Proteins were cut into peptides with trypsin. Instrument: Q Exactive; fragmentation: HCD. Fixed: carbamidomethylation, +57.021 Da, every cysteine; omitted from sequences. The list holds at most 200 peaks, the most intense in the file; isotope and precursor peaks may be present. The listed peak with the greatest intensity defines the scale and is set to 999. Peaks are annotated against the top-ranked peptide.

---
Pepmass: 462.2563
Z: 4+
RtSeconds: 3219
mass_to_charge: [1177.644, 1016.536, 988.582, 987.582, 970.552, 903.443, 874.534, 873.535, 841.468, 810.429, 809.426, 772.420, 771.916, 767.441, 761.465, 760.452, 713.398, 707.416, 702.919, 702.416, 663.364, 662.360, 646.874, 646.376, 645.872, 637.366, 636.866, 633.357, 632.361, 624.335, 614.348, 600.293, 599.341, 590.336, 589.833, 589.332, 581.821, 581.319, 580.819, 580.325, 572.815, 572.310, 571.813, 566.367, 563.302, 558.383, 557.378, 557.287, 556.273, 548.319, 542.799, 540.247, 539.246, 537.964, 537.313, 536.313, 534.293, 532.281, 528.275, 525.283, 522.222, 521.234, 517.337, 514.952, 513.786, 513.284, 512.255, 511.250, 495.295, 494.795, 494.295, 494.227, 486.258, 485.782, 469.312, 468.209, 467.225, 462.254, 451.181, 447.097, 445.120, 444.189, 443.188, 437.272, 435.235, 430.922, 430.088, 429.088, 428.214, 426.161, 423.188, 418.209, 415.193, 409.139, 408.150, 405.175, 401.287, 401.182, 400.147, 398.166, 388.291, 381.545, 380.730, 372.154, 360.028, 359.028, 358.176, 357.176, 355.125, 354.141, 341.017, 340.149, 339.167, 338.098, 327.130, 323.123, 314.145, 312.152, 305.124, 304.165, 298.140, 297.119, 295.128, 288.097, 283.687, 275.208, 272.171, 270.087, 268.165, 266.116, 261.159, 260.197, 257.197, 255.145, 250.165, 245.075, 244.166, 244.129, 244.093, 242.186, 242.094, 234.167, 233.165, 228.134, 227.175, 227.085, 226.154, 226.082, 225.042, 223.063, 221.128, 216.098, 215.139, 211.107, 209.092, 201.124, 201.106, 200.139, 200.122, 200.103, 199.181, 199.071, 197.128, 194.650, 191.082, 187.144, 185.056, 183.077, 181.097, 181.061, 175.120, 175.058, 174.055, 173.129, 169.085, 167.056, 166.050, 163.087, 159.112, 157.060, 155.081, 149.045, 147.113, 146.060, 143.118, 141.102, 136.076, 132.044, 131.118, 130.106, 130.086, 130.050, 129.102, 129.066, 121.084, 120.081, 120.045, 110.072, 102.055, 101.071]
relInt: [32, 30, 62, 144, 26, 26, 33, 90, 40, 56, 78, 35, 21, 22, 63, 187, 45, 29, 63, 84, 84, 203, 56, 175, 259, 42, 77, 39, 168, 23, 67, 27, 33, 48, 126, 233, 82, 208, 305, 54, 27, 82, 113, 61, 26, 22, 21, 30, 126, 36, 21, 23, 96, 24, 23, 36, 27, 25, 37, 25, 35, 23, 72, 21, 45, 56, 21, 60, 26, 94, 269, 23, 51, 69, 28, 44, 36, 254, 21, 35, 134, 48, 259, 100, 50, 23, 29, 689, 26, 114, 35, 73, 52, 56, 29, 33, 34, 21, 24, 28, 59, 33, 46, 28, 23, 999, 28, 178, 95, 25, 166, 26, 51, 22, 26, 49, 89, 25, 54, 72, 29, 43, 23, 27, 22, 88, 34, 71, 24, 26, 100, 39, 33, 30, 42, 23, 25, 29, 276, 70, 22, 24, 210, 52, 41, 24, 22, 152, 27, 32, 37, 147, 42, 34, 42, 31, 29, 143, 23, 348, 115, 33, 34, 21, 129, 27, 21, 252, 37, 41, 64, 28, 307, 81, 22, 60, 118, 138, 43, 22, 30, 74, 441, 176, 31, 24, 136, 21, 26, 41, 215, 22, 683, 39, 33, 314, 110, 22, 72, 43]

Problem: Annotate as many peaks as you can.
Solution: y1 (147.113), y2 (275.208), y3 (388.291), y3++ (194.650), y4 (517.337), y5 (632.361), y6 (760.452), y6++ (380.730), y7 (873.535), y7++ (437.272), y8 (987.582), y8++ (494.295), y9++ (589.332), y10++ (645.872), y10+++ (430.922), y11++ (702.416), b2 (200.103), b3 (314.145), b4 (443.188), b5 (556.273), y1-H2O (129.102), y1-NH3 (130.086), y2-H2O (257.197), y4-H2O++ (250.165), y5-H2O (614.348), y8-NH3 (970.552), y8-NH3++ (485.782), y9-H2O++ (580.325), y9-NH3++ (580.819), y10-H2O++ (636.866), b2-NH3 (183.077), b3-NH3 (297.119), b4-NH3 (426.161), b5-NH3 (539.246), a4 (415.193), a5 (528.275), precursor++++ (462.254), int(NEL-H2O) (339.167), int(QNE-H2O) (354.141), int(NEL) (357.176), int(QNE) (372.154), int(IW(kyn)N) (418.209), int(IKDE) (486.258), imm. Q (101.071), imm. E (102.055), y1-H2O isotope (130.106), b2 isotope (201.106), b4 isotope (444.189), y8++ isotope (494.795), y8++ 2nd isotope (495.295), b5-NH3 isotope (540.247), y9-NH3++ isotope (581.319), y9-NH3++ 2nd isotope (581.821), y9++ isotope (589.833), y9++ 2nd isotope (590.336), y10-H2O++ isotope (637.366), y10++ isotope (646.376), y10++ 2nd isotope (646.874), y11++ isotope (702.919), y7 isotope (874.534), y8 isotope (988.582)

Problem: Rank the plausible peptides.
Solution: AQNELIW(kyn)NIKDELKK [very likely]

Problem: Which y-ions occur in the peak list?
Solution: y1, y2, y3, y4, y5, y6, y7, y8, y9, y10 and y11.

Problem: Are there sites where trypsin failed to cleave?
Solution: Count: 2. Location: after K10 and K14.

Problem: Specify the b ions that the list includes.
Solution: b2, b3, b4 and b5.